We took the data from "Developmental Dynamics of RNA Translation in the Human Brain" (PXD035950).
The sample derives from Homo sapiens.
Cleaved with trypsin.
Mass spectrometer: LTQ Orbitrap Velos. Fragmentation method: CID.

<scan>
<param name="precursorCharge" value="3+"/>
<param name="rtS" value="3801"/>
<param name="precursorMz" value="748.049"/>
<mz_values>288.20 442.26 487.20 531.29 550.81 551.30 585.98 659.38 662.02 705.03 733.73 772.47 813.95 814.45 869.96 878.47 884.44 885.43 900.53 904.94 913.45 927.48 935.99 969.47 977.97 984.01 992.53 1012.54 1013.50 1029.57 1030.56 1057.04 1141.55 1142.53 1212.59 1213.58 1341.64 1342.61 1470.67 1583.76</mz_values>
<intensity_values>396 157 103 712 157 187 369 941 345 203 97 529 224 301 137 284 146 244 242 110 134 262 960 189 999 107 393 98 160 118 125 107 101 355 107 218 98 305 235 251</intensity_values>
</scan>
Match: no confident match
Neutral mass: 2241.125 Da